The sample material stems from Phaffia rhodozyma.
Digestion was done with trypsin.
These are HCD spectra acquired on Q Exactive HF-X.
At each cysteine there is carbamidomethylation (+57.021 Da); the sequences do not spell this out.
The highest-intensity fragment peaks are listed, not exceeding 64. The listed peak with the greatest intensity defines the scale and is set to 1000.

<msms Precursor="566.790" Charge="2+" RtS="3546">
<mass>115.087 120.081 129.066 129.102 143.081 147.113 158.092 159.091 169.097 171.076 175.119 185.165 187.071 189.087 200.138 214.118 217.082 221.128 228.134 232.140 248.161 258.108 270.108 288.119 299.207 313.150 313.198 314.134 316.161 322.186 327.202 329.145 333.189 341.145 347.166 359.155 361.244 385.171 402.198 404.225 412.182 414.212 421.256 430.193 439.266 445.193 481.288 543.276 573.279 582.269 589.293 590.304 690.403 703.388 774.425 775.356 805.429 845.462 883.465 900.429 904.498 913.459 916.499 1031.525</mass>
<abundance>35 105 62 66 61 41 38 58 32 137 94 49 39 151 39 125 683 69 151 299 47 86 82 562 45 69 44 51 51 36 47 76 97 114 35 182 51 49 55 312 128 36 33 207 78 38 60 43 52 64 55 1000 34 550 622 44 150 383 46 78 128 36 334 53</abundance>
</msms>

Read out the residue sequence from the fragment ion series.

Given a precursor m/z of 566.790 and a charge of 2+, the neutral mass equals 1131.565 Da.

We read the y series from the C-terminus, starting from water plus a proton (19.018):
y1 175.119: +156.101 = R
y2 232.140: +57.021 = G
y3 333.189: +101.049 = T
y4 404.225: +71.036 = A
y5 590.304: +186.079 = W
y6 703.388: +113.084 = L/I
y7 774.425: +71.037 = A
y8 845.462: +71.037 = A
y9 916.499: +71.037 = A
y10 1031.525: +115.026 = D
Subtract the last y ion from the whole peptide (MH+): 101.05 = T

b fragments, read from the N-terminus, starting with one proton (1.007):
b2 217.082: +216.075 = maybe D + T, or E + S; order not shown
b3 288.119: +71.037 = A
b4 359.155: +71.036 = A
b5 430.193: +71.038 = A
b6 543.276: +113.083 = L/I

For the matched peptide, TDAAAIWATGR, the calculated mass is 1131.567 Da. The mass differences alone cannot distinguish L from I.

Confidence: firm
What each peak is:
175.119  y1 +R
232.140  y2 +G
333.189  y3 +T
404.225  y4 +A
590.304  y5 +W
703.388  y6 +I
774.425  y7 +A
845.462  y8 +A
916.499  y9 +A
1031.525  y10 +D
217.082  b2 +TD
288.119  b3 +A
359.155  b4 +A
430.193  b5 +A
543.276  b6 +I
158.092  y1-NH3
316.161  y3-NH3
573.279  y5-NH3
270.108  b3-H2O
341.145  b4-H2O
412.182  b5-H2O
189.087  a2
402.198  a5
115.087  int AA-CO
143.081  int AA
187.071  int DA
214.118  int AAA
258.108  int DAA
327.202  int AAAI
329.145  int DAAA
159.091  immonium W